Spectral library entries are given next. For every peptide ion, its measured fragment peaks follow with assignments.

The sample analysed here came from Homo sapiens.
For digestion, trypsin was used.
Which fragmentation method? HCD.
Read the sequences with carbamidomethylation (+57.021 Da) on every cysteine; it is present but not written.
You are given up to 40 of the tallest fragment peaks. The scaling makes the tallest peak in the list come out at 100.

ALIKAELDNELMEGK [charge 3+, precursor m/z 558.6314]
129.102/78% [y1-H2O]
130.086/7% [y1-NH3]
136.076/11%
147.113/11% [y1]
157.134/100% [a2]
185.129/40% [b2]
186.124/11% [y2-H2O]
204.134/66% [y2]
242.186/16% [internal IK]
244.093/9% [internal NE]
272.160/13%
315.166/42% [y3-H2O]
333.177/39% [y3]
357.177/11% [internal NEL]
442.266/11% [internal IKAE]
464.217/90% [y4]
497.345/10% [b5]
577.301/76% [y5]
626.387/31% [b6]
632.337/15%
670.377/18%
680.328/10% [y12-NH3++]
688.334/10% [y6-H2O]
688.840/13% [y12++]
706.344/21% [y6]
736.871/8% [y13-NH3++]
739.471/11% [b7]
745.430/21%
784.420/10%
820.388/19% [y7]
821.930/8%
844.489/13%
854.499/23% [b8]
913.463/8%
918.389/8% [y8-NH3]
935.415/12% [y8]
968.543/10% [b9]
1097.585/11% [b10]
1231.554/9% [y11-NH3]
1248.579/15% [y11]
How sure: very strong